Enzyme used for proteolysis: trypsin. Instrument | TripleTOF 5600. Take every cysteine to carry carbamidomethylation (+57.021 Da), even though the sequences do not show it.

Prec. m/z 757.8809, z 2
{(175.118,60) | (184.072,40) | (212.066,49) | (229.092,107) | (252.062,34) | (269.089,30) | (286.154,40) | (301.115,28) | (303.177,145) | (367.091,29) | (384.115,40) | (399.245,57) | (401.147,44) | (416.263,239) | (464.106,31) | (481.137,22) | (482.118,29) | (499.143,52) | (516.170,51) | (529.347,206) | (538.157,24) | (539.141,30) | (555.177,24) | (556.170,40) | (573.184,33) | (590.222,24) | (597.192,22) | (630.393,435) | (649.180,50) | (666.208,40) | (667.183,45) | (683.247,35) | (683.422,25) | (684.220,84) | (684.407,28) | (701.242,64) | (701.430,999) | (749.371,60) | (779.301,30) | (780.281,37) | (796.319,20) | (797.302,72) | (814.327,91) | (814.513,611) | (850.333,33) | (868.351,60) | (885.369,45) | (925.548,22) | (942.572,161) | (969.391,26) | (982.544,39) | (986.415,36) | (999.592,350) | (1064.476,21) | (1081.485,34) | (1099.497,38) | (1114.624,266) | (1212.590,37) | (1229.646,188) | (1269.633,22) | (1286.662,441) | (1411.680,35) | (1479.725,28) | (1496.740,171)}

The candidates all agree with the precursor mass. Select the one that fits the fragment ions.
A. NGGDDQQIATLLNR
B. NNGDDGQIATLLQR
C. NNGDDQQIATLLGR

It is B, NNGDDGQIATLLQR. Matched b and y ions by option: 3 for A, 22 for B and 10 for C.

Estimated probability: 99%
Fragment matches:
701.43,y6
814.51,y7
1286.66,y12
630.39,y5
999.59,y9
1114.62,y10
416.26,y3
529.35,y4
1229.65,y11
942.57,y8
303.18,y2
229.09,b2
814.33,b8
684.22,b7-NH3
797.30,b8-NH3
701.24,b7
175.12,y1
749.37,p-NH3^2+
868.35,b9-NH3
399.25,y7-NH3^2+
499.14,b5-NH3
516.17,b5
212.07,b2-NH3
885.37,b9
401.15,b4
384.12,b4-NH3
556.17,b6-NH3
286.15,y2-NH3
1099.50,b11
1212.59,b12
986.42,b10
1081.49,b11-H2O
573.18,b6
269.09,b3-NH3
684.41,y6-NH3
301.12,internal DGQ
969.39,b10-NH3
683.42,y6-H2O
555.18,b6-H2O
1269.63,y12-NH3
925.55,y8-NH3
796.32,b8-H2O